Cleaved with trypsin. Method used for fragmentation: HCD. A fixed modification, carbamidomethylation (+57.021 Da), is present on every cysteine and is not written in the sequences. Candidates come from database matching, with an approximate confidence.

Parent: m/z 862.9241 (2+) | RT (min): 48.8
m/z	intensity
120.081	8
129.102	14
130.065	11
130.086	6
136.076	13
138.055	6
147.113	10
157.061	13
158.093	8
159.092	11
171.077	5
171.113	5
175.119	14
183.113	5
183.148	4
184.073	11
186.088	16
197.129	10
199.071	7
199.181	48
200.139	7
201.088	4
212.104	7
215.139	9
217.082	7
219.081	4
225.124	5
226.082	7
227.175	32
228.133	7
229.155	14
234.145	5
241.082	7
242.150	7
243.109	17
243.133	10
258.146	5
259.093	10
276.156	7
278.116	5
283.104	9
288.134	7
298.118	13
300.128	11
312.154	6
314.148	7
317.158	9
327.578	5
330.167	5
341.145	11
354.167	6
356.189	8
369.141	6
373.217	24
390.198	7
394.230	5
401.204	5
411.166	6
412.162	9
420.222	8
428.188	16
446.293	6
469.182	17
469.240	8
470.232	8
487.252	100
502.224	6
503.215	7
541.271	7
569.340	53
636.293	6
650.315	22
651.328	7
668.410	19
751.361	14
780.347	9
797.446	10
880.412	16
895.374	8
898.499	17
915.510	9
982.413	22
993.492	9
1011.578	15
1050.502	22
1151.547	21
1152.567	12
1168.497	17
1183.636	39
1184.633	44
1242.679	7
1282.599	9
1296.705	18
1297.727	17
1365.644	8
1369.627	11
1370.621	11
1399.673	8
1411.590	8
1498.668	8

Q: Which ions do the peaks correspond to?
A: 147.113 y1, 276.156 y2, 390.198 y3, 487.252 y4, 650.315 y5, 751.361 y6, 880.412 y7, 993.492 y8, 1050.502 y9, 1151.547 y10, 1282.599 y11, 1369.627 y12, 1498.668 y13, 227.175 b2, 129.102 y1-H2O, 130.086 y1-NH3, 258.146 y2-H2O, 469.240 y4-H2O, 470.232 y4-NH3, 199.181 a2, 312.154 internal LES-H2O, 330.167 internal LES, 341.145 internal PNE, 401.204 internal TGLE, 136.076 imm(Y), 1370.621 y12 M+1

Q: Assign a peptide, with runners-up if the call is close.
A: {"LLESMTGLETYPNEK": "99%"}

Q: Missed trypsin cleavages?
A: Count: 0.

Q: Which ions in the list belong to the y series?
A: y1, y2, y3, y4, y5, y6, y7, y8, y9, y10, y11, y12 and y13.

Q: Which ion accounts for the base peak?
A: The signal at m/z 487.252 is annotated y4: the last 4 residues (PNEK), charge 1+.

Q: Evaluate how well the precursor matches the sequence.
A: The calculated m/z is 862.9242, so the error is -0.1 ppm.